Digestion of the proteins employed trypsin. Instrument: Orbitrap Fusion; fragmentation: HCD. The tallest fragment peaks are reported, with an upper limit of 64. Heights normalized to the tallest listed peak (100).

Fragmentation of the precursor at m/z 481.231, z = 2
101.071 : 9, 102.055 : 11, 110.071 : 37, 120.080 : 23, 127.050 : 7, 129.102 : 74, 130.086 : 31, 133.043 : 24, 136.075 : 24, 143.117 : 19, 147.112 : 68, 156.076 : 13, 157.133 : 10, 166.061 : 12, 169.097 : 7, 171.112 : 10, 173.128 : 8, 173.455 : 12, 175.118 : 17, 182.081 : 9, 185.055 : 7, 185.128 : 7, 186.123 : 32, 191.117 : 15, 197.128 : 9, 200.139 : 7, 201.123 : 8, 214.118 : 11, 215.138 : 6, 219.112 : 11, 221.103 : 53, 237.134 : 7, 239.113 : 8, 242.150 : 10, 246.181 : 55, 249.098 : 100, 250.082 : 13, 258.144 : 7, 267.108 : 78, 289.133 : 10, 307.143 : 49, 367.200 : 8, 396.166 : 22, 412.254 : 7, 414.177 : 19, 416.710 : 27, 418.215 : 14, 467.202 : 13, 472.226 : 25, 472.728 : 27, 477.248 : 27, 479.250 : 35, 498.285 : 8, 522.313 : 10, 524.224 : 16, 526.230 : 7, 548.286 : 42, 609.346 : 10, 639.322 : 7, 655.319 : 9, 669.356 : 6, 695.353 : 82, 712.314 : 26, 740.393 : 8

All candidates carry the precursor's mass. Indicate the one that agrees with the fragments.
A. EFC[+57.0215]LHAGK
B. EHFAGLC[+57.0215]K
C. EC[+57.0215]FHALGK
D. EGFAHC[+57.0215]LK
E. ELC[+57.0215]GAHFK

The answer is EHFAGLC[+57.0215]K, option B. Matched b and y ion counts: 2 for A, 9 for B, 2 for C, 2 for D and 2 for E.

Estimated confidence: confident, 99%
Fragment assignments: 147.112 y1 | 307.143 y2 | 477.248 y4 | 548.286 y5 | 695.353 y6 | 416.710 y7(2+) | 267.108 b2 | 414.177 b3 | 655.319 b6 | 129.102 y1-H2O | 130.086 y1-NH3 | 289.133 y2-H2O | 249.098 b2-H2O | 396.166 b3-H2O | 467.202 b4-H2O | 524.224 b5-H2O | 102.055 a1 | 239.113 a2 | 472.226 prec-H2O(2+) | 143.117 int GL-CO | 171.112 int GL | 191.117 int FA-CO | 219.112 int FA | 242.150 int AGL | 110.071 immonium H | 120.080 immonium F | 133.043 immonium C(cam) | 472.728 prec-H2O(2+) isotope